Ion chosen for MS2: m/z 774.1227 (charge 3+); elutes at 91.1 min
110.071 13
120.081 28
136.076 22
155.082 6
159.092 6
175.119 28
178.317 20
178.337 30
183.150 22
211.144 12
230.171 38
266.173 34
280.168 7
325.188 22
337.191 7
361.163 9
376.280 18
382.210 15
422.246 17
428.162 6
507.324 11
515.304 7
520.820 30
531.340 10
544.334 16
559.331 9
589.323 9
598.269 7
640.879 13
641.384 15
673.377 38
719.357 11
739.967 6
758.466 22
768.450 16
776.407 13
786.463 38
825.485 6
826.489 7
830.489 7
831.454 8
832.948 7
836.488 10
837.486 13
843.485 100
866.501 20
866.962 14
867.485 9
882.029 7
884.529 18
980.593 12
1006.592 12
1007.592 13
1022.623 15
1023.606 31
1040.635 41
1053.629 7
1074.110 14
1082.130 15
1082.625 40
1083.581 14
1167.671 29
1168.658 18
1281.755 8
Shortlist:
#1 [+229.1629]-K[+72.0211]EGGLGPLNIPLLADVTRR (confidence 0.75)
Measured neutral mass: 2319.346 Da
Fragment annotation:
110.071 13 none
120.081 28 none
136.076 22 none
155.082 6 GP internal
159.092 6 none
175.119 28 y1
178.317 20 none
178.337 30 none
183.150 22 PL-CO internal
211.144 12 PL internal
230.171 38 tag ion
266.173 34 y4 2+
280.168 7 b2 2+
325.188 22 PLN internal
337.191 7 b4 2+
361.163 9 none
376.280 18 none
382.210 15 GPLN internal
422.246 17 b6 2+
428.162 6 none
507.324 11 none
515.304 7 none
520.820 30 y9 2+
531.340 10 y4
544.334 16 none
559.331 9 b2
589.323 9 none
598.269 7 none
640.879 13 b10 2+
641.384 15 b10 2+ M+1
673.377 38 b4
719.357 11 none
739.967 6 none
758.466 22 a5
768.450 16 parent-NH3 3+
776.407 13 none
786.463 38 b5
825.485 6 b6-H2O
826.489 7 none
830.489 7 y7
831.454 8 none
832.948 7 none
836.488 10 none
837.486 13 none
843.485 100 b6
866.501 20 none
866.962 14 none
867.485 9 none
882.029 7 none
884.529 18 none
980.593 12 none
1006.592 12 none
1007.592 13 none
1022.623 15 y9-H2O
1023.606 31 y9-NH3
1040.635 41 y9
1053.629 7 b8
1074.110 14 none
1082.130 15 none
1082.625 40 none
1083.581 14 none
1167.671 29 b9
1168.658 18 none
1281.755 8 none

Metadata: Sampled organism(s): Homo sapiens. Conditions of this sample: material: cultured cells. Proteins were proteolysed with trypsin. Precursors were fragmented using HCD; instrument: Orbitrap Fusion Lumos.